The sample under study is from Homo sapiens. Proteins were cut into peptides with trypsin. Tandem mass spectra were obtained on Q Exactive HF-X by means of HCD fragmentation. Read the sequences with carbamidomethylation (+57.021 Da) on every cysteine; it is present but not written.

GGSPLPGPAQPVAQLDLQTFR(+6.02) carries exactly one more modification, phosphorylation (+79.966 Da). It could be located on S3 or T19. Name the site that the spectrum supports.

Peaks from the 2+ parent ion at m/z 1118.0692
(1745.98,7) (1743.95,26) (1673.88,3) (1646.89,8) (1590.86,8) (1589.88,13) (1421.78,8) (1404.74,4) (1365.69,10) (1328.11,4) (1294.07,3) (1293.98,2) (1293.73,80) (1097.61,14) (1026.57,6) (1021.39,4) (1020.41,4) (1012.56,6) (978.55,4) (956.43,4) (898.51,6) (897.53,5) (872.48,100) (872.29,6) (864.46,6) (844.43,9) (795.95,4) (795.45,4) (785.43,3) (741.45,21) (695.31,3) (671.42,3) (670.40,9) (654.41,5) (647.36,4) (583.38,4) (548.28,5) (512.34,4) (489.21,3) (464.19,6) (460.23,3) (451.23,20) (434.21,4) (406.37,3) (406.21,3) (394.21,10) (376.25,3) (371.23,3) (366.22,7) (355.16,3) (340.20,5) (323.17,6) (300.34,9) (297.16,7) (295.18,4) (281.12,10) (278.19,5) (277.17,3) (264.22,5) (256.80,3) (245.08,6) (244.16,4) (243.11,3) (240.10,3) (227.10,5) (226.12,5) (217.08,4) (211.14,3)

Putting the modification on S3 matches y16(2+) at 872.48, y11 at 1293.73 and y16 at 1743.95; putting it on T19 does not. The residue carrying it is S3: GGS(+79.97)PLPGPAQPVAQLDLQTFR(+6.02).

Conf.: secure
Peak identities: 211.14 is internal-PL | 226.12 is internal-QP | 281.12 is b4-H3PO4 | 297.16 is internal-PAQ | 323.17 is internal-PGPA | 394.21 is b5-H3PO4 | 451.23 is internal-PGPAQ | 548.28 is b7-H3PO4 | 647.36 is y11(2+) | 670.40 is y5 | 785.43 is y6 | 795.45 is y14(2+) | 795.95 is y14(2+) M+1 | 844.43 is b10-H3PO4 | 872.48 is y16(2+) | 898.51 is y7 | 1026.57 is y8 | 1097.61 is y9 | 1293.73 is y11 | 1421.78 is y12 | 1589.88 is y14 | 1646.89 is y15 | 1743.95 is y16